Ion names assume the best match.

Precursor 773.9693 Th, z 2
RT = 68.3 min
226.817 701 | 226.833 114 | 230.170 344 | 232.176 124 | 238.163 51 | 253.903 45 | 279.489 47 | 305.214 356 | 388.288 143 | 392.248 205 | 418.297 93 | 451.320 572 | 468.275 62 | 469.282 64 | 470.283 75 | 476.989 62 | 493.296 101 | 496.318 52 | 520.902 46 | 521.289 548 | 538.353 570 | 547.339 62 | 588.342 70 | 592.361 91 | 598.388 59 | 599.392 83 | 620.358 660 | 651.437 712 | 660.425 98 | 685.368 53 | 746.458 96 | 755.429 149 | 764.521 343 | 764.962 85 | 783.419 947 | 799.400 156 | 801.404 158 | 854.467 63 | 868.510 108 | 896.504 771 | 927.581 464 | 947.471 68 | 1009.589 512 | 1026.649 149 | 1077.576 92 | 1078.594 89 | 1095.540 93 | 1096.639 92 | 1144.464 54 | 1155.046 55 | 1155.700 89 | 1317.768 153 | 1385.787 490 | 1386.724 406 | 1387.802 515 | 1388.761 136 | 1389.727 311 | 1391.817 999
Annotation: 451.320 -> y1, 538.353 -> y2, 651.437 -> y3, 764.521 -> y4, 927.581 -> y5, 1026.649 -> y6, 1155.700 -> y7, 392.248 -> b1, 521.289 -> b2, 620.358 -> b3, 783.419 -> b4, 896.504 -> b5, 1009.589 -> b6, 493.296 -> a2, 592.361 -> a3, 755.429 -> a4, 868.510 -> a5, 764.962 -> precursor-H2O²⁺, 305.214 -> cleaved tag
First choice: [TMTpro]-SEVYILSK[TMTpro]
Probability correct: 0.99
Chemical formula: C59[13C]14H121N11[15N]4O20
Theoretical neutral mass: 1545.9263 Da
Precursor error: -1.5 ppm
Share of listed intensity explained: 53%
Bonds covered: 7 of 7
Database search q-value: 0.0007

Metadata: Digestion was done with trypsin. The spectra were recorded on Orbitrap Fusion Lumos.